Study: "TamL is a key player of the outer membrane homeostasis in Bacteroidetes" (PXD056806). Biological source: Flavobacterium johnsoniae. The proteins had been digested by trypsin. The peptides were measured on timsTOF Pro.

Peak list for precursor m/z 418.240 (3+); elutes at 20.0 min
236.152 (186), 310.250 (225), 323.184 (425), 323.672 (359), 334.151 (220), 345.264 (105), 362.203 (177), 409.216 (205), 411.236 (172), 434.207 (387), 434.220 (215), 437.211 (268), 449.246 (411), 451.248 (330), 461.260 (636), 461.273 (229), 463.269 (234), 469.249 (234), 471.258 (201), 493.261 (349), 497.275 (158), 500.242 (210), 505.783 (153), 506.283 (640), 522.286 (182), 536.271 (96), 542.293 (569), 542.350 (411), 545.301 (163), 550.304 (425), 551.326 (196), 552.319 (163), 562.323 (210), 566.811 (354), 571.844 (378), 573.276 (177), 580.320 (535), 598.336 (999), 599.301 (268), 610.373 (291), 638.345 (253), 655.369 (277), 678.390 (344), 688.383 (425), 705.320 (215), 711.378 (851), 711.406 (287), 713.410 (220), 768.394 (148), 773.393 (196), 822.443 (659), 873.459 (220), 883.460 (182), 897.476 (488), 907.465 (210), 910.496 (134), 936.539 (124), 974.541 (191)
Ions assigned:
* 362.203 = y(3)
* 461.273 = y(4)
* 598.336 = y(5)
* 711.406 = y(6)
* 897.476 = y(8)
* 449.246 = y(8)++
* 505.783 = y(9)++
* 471.258 = b(4)
* 542.293 = b(5)
* 655.369 = b(6)
* 580.320 = y(5)-H2O
* 497.275 = y(9)-NH3++
* 638.345 = b(6)-NH3
* 437.211 = int. DALH
Putative IDs:
1. NKLDALHVNTK, probability 0.99
Modifications: none
Cleavages seen: 7 of 10
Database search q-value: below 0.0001
From protein: Membrane fusion protein, cobalt-zinc-cadmium efflux system (SAMN05444388_104239, A0A1M5MPP1)
Position in protein: 190-200
Species: Flavobacterium johnsoniae
Order taken from the database: N1-K2, N9-K11